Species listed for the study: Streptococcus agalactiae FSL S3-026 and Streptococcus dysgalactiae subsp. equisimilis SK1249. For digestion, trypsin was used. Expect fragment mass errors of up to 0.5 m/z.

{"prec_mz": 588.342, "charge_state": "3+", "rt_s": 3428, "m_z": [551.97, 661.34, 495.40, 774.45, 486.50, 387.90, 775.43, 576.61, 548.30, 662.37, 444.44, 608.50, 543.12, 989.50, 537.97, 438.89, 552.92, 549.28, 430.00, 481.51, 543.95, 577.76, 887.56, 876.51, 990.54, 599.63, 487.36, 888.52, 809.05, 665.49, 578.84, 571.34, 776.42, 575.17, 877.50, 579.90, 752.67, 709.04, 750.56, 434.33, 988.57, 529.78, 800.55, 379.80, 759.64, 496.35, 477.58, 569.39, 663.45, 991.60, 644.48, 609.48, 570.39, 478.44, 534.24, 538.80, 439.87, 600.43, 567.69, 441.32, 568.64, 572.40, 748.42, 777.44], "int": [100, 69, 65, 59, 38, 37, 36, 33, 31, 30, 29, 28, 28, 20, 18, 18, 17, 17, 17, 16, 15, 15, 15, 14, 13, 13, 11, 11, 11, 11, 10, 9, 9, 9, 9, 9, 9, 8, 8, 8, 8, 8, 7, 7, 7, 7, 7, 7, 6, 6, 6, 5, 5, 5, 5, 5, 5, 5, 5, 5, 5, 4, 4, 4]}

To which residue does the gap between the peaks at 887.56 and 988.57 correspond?
Delta = 101.01; match: threonine (T) (residue mass 101.05).

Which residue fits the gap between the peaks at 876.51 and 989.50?
The step is 112.99; leucine or isoleucine (L/I) has residue mass 113.08 and matches it.

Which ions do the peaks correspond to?
* 434.33 = y(4)
* 548.30 = y(5) +N
* 661.34 = y(6) +I
* 774.45 = y(7) +I
* 387.90 = y(7)++
* 887.56 = y(8) +I
* 444.44 = y(8)++
* 988.57 = y(9) +T
* 876.51 = b(8)
* 438.89 = b(8)++
* 989.50 = b(9) +I
* 551.97 = b(10)++ +I
* 608.50 = b(11)++ +I
* 665.49 = b(12)++ +N
* 709.04 = b(13)++ +S
* 759.64 = b(14)++ +T
* 809.05 = b(15)++ +V
* 750.56 = b(14)-H2O++
* 662.37 = y(6) iso1
* 877.50 = b(8) iso1
* 990.54 = b(9) iso1

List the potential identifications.
LKGTNNFTIIINSTVK
Reliability: confident

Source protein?
Lipoprotein (NCTC9828_00880, A0AB74H3S6, Streptococcus agalactiae), residues 101 to 116; number of other genes with the same peptide: 1.

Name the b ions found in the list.
b8, b9, b10, b11, b12, b13, b14 and b15.

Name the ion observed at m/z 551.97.
Ion b(10)++ is the peak at m/z 551.97: the first 10 residues (LKGTNNFTII), charge 2+.

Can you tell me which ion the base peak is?
The ion b(10)++ accounts for m/z 551.97: the first 10 residues (LKGTNNFTII), charge 2+.